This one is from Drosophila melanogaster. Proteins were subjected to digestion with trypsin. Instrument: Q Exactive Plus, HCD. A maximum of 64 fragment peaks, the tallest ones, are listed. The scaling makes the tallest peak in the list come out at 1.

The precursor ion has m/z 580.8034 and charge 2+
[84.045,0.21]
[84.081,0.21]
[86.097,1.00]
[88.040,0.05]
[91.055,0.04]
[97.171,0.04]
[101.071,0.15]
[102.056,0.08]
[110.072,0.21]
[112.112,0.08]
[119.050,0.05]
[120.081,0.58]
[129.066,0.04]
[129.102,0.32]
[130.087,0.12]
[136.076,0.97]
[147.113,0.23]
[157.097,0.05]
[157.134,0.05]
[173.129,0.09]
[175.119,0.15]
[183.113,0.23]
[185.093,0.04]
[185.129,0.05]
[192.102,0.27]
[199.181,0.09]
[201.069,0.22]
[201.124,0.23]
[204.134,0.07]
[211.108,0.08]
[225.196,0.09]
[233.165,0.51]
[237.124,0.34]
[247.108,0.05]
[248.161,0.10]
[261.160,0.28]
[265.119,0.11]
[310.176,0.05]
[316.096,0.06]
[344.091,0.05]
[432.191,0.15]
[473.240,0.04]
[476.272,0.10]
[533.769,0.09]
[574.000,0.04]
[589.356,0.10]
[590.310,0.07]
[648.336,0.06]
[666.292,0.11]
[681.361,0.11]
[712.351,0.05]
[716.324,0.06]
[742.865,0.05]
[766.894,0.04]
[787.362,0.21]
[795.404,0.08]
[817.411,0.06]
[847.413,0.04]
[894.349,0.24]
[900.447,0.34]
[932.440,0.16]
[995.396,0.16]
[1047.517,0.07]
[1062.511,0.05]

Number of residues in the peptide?
The peptide is 9 residues long.

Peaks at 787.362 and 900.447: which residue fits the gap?
The spacing comes out at 113.085. That corresponds to leucine or isoleucine (L/I), residue mass 113.084.

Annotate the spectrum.
86.10 = imm(L/I); 136.08 = imm(Y); 120.08 = imm(F); 233.17 = a2; 900.45 = y7; 129.10 = y1-H2O; 261.16 = b2; 147.11 = y1; 84.05 = imm(E-H2O); 787.36 = y6; 84.08 = imm(K-NH3); 130.09 = y1-NH3; 102.06 = imm(E); 1047.52 = y8; 716.32 = y5; 157.13 = int LA-CO; 310.18 = y2; 185.13 = int LA; 473.24 = y3

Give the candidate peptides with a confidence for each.
1. LFLANEYYK (very strong, 99%)
Probable co-eluting peptide: YTC(nem)SFC(nem)GK, charge 2, m/z 579.73; its peaks: 204.13 = y2; 265.12 = b2; 432.19 = y3; 666.29 = y5; 894.35 = y6; 995.40 = y7